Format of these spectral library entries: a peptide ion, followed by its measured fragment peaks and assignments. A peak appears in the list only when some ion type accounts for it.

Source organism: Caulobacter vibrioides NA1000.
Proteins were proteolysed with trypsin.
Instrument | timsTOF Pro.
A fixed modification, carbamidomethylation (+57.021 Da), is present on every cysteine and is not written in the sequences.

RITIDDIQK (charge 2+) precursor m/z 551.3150
[714.377, 100%] = b6
[827.459, 73%] = b7
[599.353, 25%] = b5
[927.508, 20%] = y8-H2O
[388.250, 13%] = y3
[956.534, 12%] = b8 iso1
[955.523, 12%] = b8
[275.170, 11%] = y2
[464.262, 8%] = y8-H2O++
[270.189, 6%] = b2
[832.441, 6%] = y7
[258.142, 5%] = y2-NH3
[484.321, 5%] = b4
[618.321, 5%] = y5
[371.241, 5%] = b3
[503.287, 4%] = y4
Probability correct: 99%

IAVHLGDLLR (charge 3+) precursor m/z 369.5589
[573.329, 100%] = y5
[401.284, 92%] = y3
[686.420, 54%] = y6
[412.237, 37%] = y7++
[271.174, 30%] = y2-NH3
[497.297, 29%] = y9++
Probability correct: 99%

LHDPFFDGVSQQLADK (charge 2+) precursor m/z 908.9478
[1816.893, 100%] = precursor
[366.174, 22%] = b3
[1451.728, 11%] = y13
[574.327, 5%] = y5
[789.405, 5%] = y7
[428.249, 3%] = y4-H2O
[702.376, 3%] = y6
[348.161, 3%] = b3-H2O
[945.506, 2%] = y9
[899.934, 2%] = precursor-H2O++
[333.171, 2%] = y3
[783.883, 2%] = y14++
[872.401, 2%] = b7
[1028.492, 2%] = b9
[757.369, 1%] = b6
[610.295, 1%] = b5
Probability correct: 99%

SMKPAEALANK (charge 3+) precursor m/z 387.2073
[261.156, 100%] = y2
[445.272, 91%] = y4
[332.192, 72%] = y3
[462.268, 71%] = y9-H2O++
[813.449, 64%] = y8
[398.218, 44%] = y8-H2O++
[644.317, 30%] = b6
[716.395, 29%] = y7
[381.208, 28%] = precursor-H2O+++
Probability correct: 98%